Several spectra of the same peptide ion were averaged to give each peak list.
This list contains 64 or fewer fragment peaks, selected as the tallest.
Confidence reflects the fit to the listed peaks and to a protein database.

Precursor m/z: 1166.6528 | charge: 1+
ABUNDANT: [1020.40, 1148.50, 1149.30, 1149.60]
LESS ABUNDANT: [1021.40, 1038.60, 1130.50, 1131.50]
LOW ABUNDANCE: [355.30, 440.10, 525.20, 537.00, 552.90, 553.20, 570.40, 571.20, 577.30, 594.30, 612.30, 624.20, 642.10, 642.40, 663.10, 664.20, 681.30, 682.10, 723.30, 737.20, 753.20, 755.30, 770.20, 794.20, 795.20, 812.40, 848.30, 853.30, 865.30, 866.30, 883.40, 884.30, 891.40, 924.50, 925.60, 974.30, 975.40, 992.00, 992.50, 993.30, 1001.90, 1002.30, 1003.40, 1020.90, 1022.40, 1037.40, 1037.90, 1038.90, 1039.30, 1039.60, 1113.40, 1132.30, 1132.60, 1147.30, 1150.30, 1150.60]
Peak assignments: b10+ at 1020.40; precursor-H2O+ at 1148.50
Ranked matches:
#1 ELALQSGLAHK (confidence 99%)
Modified residues: none
Chemical formula: C51H87N15O16
Calculated monoisotopic mass: 1165.6455 Da
Intensity explained: 30%
Bonds covered: 1 of 10

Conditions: Sample: Escherichia coli. Fragmentation | CID. Fragment tolerance: 0.5 m/z.